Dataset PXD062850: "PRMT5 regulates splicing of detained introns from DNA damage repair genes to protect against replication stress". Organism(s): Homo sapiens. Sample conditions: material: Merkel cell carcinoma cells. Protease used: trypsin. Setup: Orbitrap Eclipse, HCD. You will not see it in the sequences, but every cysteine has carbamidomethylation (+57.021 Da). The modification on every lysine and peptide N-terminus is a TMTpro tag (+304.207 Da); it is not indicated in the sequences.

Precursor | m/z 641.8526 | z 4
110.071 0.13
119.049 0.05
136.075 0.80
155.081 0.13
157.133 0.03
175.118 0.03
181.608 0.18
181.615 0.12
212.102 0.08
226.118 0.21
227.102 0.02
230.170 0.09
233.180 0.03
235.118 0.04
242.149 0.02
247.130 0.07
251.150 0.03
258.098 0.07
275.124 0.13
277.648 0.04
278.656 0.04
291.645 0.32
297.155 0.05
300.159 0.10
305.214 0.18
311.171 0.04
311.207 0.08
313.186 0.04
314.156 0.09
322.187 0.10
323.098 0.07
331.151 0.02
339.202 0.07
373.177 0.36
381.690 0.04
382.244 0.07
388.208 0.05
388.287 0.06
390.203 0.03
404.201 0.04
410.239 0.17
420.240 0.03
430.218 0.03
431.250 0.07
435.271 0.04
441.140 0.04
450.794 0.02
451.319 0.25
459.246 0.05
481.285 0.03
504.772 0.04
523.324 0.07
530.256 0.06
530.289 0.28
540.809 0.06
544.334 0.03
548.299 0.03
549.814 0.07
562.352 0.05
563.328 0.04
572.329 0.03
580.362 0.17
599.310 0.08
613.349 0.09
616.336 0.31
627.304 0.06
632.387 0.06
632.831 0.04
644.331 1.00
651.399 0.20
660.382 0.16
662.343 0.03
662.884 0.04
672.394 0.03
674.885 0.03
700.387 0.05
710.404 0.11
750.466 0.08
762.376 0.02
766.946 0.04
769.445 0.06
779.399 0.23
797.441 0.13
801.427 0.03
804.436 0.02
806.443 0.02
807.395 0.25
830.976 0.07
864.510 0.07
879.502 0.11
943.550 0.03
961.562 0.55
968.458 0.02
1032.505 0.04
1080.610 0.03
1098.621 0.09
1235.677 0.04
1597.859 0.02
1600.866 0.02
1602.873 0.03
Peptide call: unknown